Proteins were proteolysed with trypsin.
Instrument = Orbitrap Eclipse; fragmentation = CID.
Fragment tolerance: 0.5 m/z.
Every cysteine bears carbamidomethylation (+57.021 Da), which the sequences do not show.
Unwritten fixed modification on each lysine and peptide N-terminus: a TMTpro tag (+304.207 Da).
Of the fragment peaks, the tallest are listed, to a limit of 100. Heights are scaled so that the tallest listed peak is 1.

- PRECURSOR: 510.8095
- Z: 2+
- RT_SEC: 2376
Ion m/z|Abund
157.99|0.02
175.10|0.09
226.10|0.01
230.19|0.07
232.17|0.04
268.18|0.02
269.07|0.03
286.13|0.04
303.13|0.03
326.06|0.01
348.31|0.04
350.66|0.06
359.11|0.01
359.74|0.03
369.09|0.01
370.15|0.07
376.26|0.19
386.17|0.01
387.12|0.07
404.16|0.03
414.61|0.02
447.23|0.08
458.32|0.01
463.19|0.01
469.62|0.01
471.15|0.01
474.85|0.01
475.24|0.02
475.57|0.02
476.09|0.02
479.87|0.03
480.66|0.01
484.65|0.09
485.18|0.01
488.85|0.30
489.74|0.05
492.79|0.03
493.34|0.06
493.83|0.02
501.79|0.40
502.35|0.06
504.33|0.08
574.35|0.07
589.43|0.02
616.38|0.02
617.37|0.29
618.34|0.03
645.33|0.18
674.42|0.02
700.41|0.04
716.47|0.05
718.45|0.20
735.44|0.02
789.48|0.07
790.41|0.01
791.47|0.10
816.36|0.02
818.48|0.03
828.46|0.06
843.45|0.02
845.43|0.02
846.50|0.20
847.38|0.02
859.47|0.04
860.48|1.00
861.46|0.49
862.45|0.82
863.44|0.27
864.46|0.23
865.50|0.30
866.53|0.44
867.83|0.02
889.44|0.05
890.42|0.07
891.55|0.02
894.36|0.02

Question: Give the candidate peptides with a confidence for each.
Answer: {"AAGLTQR": 0.99}

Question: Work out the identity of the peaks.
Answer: 175.10 is y1, 286.13 is y2-NH3, 303.13 is y2, 348.31 is a1, 376.26 is b1, 387.12 is y3-NH3, 404.16 is y3, 447.23 is b2, 501.79 is p-H2O++, 504.33 is b3, 574.35 is y5, 589.43 is a4, 617.37 is b4, 618.34 is b4 isotope, 645.33 is y6, 700.41 is b5-H2O, 718.45 is b5, 818.48 is a6, 828.46 is b6-H2O, 846.50 is b6, 847.38 is b6 isotope